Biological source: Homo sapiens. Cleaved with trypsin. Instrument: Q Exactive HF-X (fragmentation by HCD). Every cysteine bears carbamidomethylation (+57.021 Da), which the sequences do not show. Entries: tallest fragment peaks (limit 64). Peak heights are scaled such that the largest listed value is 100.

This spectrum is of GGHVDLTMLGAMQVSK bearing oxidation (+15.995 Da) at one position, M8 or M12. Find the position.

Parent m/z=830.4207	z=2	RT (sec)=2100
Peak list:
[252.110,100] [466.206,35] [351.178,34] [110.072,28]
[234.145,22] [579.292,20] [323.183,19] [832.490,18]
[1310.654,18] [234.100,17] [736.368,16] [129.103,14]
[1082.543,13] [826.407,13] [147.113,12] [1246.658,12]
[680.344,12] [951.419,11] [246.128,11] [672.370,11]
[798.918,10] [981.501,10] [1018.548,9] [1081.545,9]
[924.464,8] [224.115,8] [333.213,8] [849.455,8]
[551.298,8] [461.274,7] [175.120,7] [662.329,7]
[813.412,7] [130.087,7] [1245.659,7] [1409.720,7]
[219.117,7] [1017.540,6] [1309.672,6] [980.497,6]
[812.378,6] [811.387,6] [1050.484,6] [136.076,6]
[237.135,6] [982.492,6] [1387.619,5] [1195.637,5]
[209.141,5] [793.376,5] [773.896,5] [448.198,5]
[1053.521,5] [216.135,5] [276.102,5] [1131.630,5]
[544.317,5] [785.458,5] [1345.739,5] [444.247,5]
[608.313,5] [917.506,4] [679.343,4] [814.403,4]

M12, not M8, is consistent with y7 at 736.368, b9 at 924.464 and b10 at 981.501. Localized to M12: GGHVDLTMLGAM(ox)QVSK.

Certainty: 99%
Explained peaks: b3 at 252.110, b5 at 466.206, b4 at 351.178, immonium H at 110.072, y2 at 234.145, b6 at 579.292, a4 at 323.183, b3-H2O at 234.100, y7 at 736.368, y1-H2O at 129.103, y1 at 147.113, b7 at 680.344, y7-CH4SO at 672.370, b10 at 981.501, y10 at 1081.545, b9 at 924.464, a3 at 224.115, y3 at 333.213, y8 at 849.455, a6 at 551.298, y4 at 461.274, b7-H2O at 662.329, y1-NH3 at 130.087, y12-CH4SO at 1245.659, y10-CH4SO at 1017.540, y12 at 1309.672, y9 at 980.497, b8 at 811.387, internal HV at 237.135, internal HV-CO at 209.141, b8-H2O at 793.376, b5-H2O at 448.198, y2-H2O at 216.135, internal M(ox)Q at 276.102, y8-CH4SO at 785.458, y4-NH3 at 444.247, y5 at 608.313, y6 at 679.343